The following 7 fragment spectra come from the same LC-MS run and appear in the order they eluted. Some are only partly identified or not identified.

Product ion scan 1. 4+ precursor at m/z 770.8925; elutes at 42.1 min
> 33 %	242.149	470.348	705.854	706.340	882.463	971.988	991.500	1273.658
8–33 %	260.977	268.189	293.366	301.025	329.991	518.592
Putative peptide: AGIQPGM(+15.99)LTLHPQGIHHGPQPSAVQSSTSK isolated at M+3 (prob. 50%); else AGIQP(+15.99)GMLTLHPQGIHHGPQPSAVQSSTSK isolated at M+3 (prob. 5%); else anything else (prob. 45%)
Precursor neutral mass: 3079.541 Da (M+3 peak)
Annotated peaks for the leading candidate: 242.149 (b3) | 705.854 (y14(2+)) | 971.988 (y19(2+)) | 991.500 (y10)

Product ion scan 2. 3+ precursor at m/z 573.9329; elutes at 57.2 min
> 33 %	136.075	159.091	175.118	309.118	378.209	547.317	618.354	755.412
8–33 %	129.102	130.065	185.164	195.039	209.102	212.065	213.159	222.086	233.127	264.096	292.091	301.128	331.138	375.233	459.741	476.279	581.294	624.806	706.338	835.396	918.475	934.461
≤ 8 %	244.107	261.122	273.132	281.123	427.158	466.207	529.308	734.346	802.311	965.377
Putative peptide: N(-17.03)NPYSGWYHAATTVR (prob. 35%); else NN(-17.03)PYSGWYHAATTVR (prob. 35%); else anything else (prob. 30%)
Precursor neutral mass: 1718.777 Da
Annotated peaks for the leading candidate: 618.354 (y6) | 755.412 (y7) | 309.118 (b3) | 547.317 (y5) | 175.118 (y1) | 378.209 (y7(2+)) | 136.075 (imm. Y) | 159.091 (imm. W) | 233.127 (int(PY-CO)) | 918.475 (y8) | 292.091 (b3-NH3) | 624.806 (y11(2+)) | 195.039 (b2-NH3) | 476.279 (y4) | 459.741 (y8(2+)) | 212.065 (b2) | 209.102 (int(HA)) | 581.294 (y10(2+)) | 331.138 (int(SGW)) | 706.338 (y12(2+)) | 375.233 (y3) | 301.128 (int(YH)) | 244.107 (int(GW)) | 261.122 (int(PY)) | 529.308 (y5-H2O) | 281.123 (a3) | 965.377 (b8) | 273.132 (int(YH-CO)) | 802.311 (b7)

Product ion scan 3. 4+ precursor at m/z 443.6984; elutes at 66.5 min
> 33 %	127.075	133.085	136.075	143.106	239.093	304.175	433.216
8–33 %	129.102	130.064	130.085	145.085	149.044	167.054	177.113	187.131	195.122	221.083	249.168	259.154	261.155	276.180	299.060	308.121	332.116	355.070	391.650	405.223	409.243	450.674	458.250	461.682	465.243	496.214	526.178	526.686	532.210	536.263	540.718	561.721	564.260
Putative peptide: RFEMYNDTVLGFNK + a calcium ion in place of two protons (+37.947 Da) (site open) (prob. 40%); else anything else (prob. 60%)
Precursor neutral mass: 1770.764 Da
Annotated peaks: 136.075 (imm. Y) | 433.216 (b3) | 304.175 (b2) | 129.102 (y1-H2O) | 405.223 (a3) | 276.180 (a2) | 465.243 (y4) | 261.155 (y2) | 564.260 (b4) | 130.085 (y1-NH3) | 536.263 (a4)

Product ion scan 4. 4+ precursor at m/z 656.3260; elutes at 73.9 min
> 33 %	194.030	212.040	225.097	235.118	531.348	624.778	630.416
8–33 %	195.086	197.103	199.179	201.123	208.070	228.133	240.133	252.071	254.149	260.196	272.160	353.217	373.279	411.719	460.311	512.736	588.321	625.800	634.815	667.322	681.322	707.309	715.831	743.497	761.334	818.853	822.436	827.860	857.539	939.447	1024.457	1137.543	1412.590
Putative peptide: SHPHYVFAHGDIC(+57.02)DQNLVASLLK isolated at M+1 (prob. 98%)
Modifications: carbamidomethylation on C13
Backbone bonds with an ion: 13 of 22
Precursor neutral mass: 2621.275 Da (M+1 peak)
Order not shown by the fragments: S1-H2, P3-A8, H9-D11, L22-K23
Annotated peaks: 225.097 (b2) | 630.416 (y6) | 531.348 (y5) | 235.118 (int(HP)) | 624.778 (b11(2+)) | 260.196 (y2) | 254.149 (int(ASL-H2O)) | 460.311 (y4) | 818.853 (b14(2+)) | 197.103 (a2) | 743.497 (y7) | 272.160 (int(ASL)) | 681.322 (b12(2+)) | 195.086 (int(HG)) | 373.279 (y3) | 939.447 (b8) | 228.133 (int(NL)) | 201.123 (int(SL)) | 857.539 (y8) | 761.334 (b13(2+))

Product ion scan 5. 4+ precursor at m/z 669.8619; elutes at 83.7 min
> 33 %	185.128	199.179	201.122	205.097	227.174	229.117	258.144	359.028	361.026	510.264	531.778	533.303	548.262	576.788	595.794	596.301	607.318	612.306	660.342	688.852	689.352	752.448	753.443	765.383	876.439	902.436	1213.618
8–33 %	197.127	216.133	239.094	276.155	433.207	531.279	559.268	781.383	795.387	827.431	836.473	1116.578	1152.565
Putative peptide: FGIDISKDPVLIYPTLHYQNGGVK isolated at M+2 (prob. 90%)
Modifications: none
Backbone bonds with an ion: 8 of 23
Precursor neutral mass: 2675.418 Da (M+2 peak)
Order not shown by the fragments: F1-G2, I3-D4, I5-D8, P9-I12, T15-L16, Y18-K24
Annotated peaks: 607.318 (y11(2+)) | 902.436 (y8) | 876.439 (b8) | 1213.618 (y11) | 765.383 (y7) | 689.352 (y12(2+) M+1) | 205.097 (b2) | 688.852 (y12(2+)) | 433.207 (b4) | 1116.578 (y10)

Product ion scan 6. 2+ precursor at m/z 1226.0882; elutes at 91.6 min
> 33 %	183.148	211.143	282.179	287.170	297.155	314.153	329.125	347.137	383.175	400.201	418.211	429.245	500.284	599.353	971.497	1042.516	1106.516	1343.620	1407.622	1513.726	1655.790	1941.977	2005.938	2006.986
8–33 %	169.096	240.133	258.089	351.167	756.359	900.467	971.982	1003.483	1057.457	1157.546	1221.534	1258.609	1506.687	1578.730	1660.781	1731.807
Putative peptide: AGMSVPIAFAVWDGANIERN(+0.98)GM(+15.99)K (prob. 85%); else anything else (prob. 15%)
Modifications: deamidation on N20 and oxidation on M22
Error: -4.2 ppm
Backbone bonds with an ion: 7 of 22
Precursor neutral mass: 2450.162 Da
Order not shown by the fragments: A1-S4, P6-A10, G14-N20, G21-K23
Annotated peaks: 329.125 (b4-H2O) | 282.179 (int(PIA)) | 1042.516 (y10-CH4SO) | 1106.516 (y10) | 1343.620 (y12-CH4SO) | 500.284 (int(PIAFA)) | 1407.622 (y12) | 599.353 (int(PIAFAV)) | 1513.726 (y14-CH4SO) | 287.170 (y3-CH4SO) | 347.137 (b4) | 429.245 (int(PIAF)) | 351.167 (y3) | 1221.534 (y11) | 1506.687 (y13) | 1003.483 (y18(2+)) | 1157.546 (y11-CH4SO)

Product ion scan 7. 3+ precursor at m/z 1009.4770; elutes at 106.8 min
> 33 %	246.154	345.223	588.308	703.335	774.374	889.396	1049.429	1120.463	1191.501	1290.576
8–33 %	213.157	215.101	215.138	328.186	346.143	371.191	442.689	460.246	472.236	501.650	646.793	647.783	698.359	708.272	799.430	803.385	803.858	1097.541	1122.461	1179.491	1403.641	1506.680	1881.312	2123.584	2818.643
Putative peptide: VMDSSGM(+15.99)TLEQIVDVIVAAC(+57.02)DADQDVAR isolated at M+2 (prob. 80%); else VM(+15.99)DSSGMTLEQIVDVIVAAC(+57.02)DADQDVAR isolated at M+2 (prob. 5%)
Precursor neutral mass: 3025.409 Da (M+2 peak)
Annotated peaks for the leading candidate: 1120.463 (y10) | 1191.501 (y11) | 1049.429 (y9) | 1290.576 (y12) | 774.374 (y7) | 889.396 (y8) | 588.308 (y5) | 246.154 (y2) | 703.335 (y6) | 345.223 (y3) | 1403.641 (y13) | 460.246 (y4) | 215.101 (int(VD)) | 328.186 (int(IVD)) | 213.157 (int(IV)) | 371.191 (int(LEQ)) | 346.143 (b3) | 472.236 (int(TLEQ)) | 215.138 (int(TL))

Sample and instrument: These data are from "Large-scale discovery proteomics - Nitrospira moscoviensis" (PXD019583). The biological source of the sample is Nitrospira moscoviensis. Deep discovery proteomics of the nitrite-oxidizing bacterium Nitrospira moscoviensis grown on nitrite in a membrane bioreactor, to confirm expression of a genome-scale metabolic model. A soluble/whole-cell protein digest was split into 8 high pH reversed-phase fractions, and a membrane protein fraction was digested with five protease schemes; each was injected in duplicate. Experimental condition: run type: fraction series; strain: M-1; genome: NZ_CP011801.1; material: cells; medium: NOB mineral salts medium with nitrite; setting: membrane bioreactor, steady state; extract: soluble protein fraction, high pH reversed-phase fractionated; fraction: high pH fraction 6. Proteins were cut into peptides with trypsin. The instrument used was Q Exactive.